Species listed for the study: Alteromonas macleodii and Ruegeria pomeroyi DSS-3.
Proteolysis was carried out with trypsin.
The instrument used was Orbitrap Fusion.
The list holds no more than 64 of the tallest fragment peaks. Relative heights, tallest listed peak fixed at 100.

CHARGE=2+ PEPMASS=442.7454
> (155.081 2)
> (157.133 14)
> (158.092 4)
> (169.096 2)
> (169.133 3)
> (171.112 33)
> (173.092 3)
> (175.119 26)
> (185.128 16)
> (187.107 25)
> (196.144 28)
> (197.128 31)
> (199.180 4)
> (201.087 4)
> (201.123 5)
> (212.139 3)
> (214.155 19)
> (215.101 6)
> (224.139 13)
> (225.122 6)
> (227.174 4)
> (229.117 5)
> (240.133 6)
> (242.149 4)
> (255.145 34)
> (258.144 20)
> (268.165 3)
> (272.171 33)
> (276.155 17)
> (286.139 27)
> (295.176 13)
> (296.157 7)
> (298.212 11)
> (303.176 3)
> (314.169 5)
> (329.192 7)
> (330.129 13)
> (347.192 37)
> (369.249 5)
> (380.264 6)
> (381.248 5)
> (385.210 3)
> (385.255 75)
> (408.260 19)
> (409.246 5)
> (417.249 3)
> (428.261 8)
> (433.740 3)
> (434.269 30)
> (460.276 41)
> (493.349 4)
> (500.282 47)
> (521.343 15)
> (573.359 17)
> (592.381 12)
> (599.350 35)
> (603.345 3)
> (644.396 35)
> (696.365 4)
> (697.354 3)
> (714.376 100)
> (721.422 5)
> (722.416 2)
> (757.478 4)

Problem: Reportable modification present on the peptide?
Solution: No modification to report.

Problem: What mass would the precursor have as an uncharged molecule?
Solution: In daltons, 883.476, from (m/z − 1.00728) × 2.

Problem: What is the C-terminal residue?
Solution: R = arginine.

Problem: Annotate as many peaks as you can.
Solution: 158.09: y1-NH3, 171.11: b2, 175.12: y1, 187.11: internal-DV-CO, 201.12: internal-ID-CO, 215.10: internal-DV, 229.12: internal-ID, 255.15: y2-NH3, 258.14: a3, 272.17: y2, 286.14: b3, 330.13: internal-DVD, 385.21: b4, 385.26: y3, 433.74: precursor-H2O(2+), 500.28: y4, 599.35: y5, 696.37: y6-H2O, 697.35: y6-NH3, 714.38: y6

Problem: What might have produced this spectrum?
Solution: GIDVDIPR 99%
Probably mixed in: QLALLAEK, charge 2, m/z 443.27; its peaks: 242.15: b2, 276.16: y2, 347.19: y3, 460.28: y4, 573.36: y5, 644.40: y6, 757.48: y7